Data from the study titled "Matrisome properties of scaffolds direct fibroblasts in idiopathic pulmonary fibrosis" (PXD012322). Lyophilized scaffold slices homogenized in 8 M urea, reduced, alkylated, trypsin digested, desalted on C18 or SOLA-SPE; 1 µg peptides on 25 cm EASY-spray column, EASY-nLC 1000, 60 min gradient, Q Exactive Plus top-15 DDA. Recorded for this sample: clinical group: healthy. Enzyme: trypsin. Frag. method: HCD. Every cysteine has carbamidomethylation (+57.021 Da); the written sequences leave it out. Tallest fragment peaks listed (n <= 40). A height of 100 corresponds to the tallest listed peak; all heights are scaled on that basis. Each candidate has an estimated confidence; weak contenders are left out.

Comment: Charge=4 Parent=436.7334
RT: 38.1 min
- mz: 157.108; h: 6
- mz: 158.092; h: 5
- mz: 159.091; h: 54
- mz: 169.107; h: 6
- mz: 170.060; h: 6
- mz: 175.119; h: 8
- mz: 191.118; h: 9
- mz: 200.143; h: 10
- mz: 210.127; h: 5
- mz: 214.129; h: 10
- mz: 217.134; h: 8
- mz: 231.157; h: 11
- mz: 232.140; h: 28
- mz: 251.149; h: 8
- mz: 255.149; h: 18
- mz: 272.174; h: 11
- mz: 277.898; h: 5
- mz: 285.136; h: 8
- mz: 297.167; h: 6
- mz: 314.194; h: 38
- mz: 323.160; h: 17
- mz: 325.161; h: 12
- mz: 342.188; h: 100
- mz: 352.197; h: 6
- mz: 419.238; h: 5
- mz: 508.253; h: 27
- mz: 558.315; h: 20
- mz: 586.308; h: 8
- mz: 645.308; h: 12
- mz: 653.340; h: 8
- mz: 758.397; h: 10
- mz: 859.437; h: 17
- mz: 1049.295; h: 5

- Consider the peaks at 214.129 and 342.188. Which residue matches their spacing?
  They sit 128.059 apart, and that matches glutamine (Q) (residue mass 128.059).

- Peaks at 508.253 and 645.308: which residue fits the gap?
  The gap equals 137.055 and corresponds to histidine (H), which has a residue mass of 137.059.

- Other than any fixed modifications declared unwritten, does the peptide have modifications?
  No modification to report.

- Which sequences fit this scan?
  - RGQPFWLTLHFEGR (confidence 0.99)

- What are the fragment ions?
  157.11: y1-H2O
158.09: y1-NH3
159.09: imm. W
175.12: y1
214.13: b2
232.14: y2
251.15: LH internal
285.14: HF internal
314.19: a3
323.16: y5²⁺
325.16: b3-NH3
342.19: b3
352.20: TLH internal
508.25: y4
558.32: a5
586.31: b5
645.31: y5
653.34: y10²⁺
758.40: y6
859.44: y7

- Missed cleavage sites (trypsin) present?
  Yes, 1: after R1.

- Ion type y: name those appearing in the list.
  y1, y2, y4, y5, y6, y7 and y10.

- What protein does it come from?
  Protein-glutamine gamma-glutamyltransferase 2 (TGM2, P21980), residues 35 to 48.

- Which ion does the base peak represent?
  Peak at m/z 342.188, assigned b3: the first 3 residues (RGQ), charge 1+.